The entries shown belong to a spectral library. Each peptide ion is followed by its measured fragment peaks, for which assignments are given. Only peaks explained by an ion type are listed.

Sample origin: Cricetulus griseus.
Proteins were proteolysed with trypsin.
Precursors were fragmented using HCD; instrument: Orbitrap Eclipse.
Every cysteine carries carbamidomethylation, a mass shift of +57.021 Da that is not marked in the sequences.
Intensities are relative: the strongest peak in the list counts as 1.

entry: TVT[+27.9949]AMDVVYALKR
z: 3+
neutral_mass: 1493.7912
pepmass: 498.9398
# m/z;intensidad;asignación
136.076;0.085;Y immonium
173.129;1.000;a(2)
175.119;0.126;y(1)
201.124;0.256;b(2)
247.075;0.059;int MD
303.214;0.038;y(2)
416.299;0.047;y(3)
424.772;0.057;y(7)++
482.284;0.061;y(8)++
487.336;0.155;y(4)
547.806;0.122;y(9)++
583.324;0.062;y(10)++
638.840;0.477;y(11)-H2O++
647.845;0.056;y(11)++
650.399;0.467;y(5)
697.379;0.045;y(12)++
749.467;0.421;y(6)
848.536;0.135;y(7)
963.562;0.234;y(8)
1094.602;0.060;y(9)
Estimated confidence: probable